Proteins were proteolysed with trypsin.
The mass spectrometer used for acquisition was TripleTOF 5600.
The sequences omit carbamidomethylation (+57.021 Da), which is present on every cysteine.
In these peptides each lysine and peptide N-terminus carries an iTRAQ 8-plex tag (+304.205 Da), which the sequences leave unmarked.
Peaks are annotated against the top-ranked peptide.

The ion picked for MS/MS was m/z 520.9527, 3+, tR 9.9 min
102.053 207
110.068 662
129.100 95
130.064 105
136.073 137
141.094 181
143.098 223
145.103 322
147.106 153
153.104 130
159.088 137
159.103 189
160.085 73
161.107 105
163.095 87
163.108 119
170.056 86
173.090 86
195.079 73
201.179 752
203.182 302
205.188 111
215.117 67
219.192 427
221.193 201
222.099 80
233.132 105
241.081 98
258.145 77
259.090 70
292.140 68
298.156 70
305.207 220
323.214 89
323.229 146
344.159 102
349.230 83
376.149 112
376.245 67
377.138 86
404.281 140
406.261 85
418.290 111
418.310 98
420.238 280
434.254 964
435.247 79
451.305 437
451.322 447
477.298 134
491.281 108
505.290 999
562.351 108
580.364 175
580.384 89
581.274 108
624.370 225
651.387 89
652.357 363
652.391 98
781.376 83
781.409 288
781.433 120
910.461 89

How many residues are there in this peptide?
Its length is 8 residues.

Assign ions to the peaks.
a1 at 406.261; b1 at 434.254; y1 at 451.322; a2 at 477.298; b2 at 505.290; y2-H2O at 562.351; y2 at 580.364; a3 at 624.370; y3 at 651.387; b3 at 652.357; b4 at 781.409; b5 at 910.461

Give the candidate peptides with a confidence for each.
1) EAFEEAEK	0.99

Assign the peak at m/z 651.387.
The peak at m/z 651.387 is y3: the last 3 residues (AEK), charge 1+.

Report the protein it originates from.
Calreticulin (Ahy_B03g068215, A0A445A8Z7), residues 368 to 375 (other genes whose proteins hold it: 4).